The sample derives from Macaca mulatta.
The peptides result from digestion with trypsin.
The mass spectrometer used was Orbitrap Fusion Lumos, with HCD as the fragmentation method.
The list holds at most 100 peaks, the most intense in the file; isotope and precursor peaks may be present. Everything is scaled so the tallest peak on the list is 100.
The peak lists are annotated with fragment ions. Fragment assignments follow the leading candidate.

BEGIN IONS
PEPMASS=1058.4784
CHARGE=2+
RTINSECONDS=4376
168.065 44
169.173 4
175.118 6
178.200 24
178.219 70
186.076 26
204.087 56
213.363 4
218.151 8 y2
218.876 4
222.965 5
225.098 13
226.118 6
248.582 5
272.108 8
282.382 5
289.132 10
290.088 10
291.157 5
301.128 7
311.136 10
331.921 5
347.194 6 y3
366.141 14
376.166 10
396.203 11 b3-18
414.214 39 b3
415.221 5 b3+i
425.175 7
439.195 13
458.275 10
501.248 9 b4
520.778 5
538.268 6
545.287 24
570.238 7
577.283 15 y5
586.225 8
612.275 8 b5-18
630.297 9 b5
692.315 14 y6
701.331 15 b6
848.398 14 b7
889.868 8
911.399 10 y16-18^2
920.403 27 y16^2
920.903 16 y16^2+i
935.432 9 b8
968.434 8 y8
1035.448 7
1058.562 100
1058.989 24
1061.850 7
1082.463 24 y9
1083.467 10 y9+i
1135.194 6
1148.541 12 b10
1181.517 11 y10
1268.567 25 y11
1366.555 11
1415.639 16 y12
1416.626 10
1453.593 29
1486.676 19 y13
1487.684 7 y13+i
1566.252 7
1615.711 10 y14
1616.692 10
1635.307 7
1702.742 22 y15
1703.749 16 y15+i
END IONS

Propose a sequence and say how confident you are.
LYHSEAFSVNFEDTEEAK (confidence 0.99)

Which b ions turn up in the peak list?
b3, b4, b5, b6, b7, b8 and b10.